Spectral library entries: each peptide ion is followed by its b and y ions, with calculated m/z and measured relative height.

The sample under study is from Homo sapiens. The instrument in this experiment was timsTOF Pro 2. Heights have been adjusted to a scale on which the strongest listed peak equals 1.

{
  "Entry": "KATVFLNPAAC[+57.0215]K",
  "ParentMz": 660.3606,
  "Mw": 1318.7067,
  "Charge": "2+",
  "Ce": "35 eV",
  "moz": [301.187,307.143,378.181,400.255,449.218,546.270,547.324,660.313,660.408,773.397,774.451,871.504,920.466,942.541,1013.578,1019.534,1120.582,1173.609,1191.619],
  "RelativeIntensity": [0.17,0.85,0.20,0.42,0.18,0.23,0.80,0.87,0.93,0.63,1.00,0.43,0.67,0.18,0.20,0.47,0.45,0.35,0.53],
  "label": ["b3","y2","y3","b4","y4","y5","b5","y6","b6","y7","b7","b8","y8","b9","b10","y9","y10","b11","y11"]
}

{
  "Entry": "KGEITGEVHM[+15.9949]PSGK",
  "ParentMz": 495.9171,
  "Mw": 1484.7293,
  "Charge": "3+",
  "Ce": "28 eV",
  "moz": [336.660,386.195,388.219,428.250,476.248,479.227,535.254,549.766,586.292,586.320,672.313,715.362,814.430,957.446],
  "RelativeIntensity": [0.24,0.52,0.53,0.25,1.00,0.56,0.34,0.36,0.09,0.32,0.19,0.73,0.24,0.37],
  "label": ["y6++","y7++","y4","b4","b9++","y9++","y5","b10++","y11++","b6","y6","b7","b8","y9"]
}

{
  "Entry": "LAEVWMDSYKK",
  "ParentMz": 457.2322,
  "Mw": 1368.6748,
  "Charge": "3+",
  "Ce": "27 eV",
  "moz": [275.208,314.171,438.271,525.303,528.763,628.803,640.330,771.371,957.450],
  "RelativeIntensity": [0.39,1.00,0.21,0.58,0.52,0.54,0.38,0.26,0.36],
  "label": ["y2","b3","y3","y4","y8++","y10++","y5","y6","y7"]
}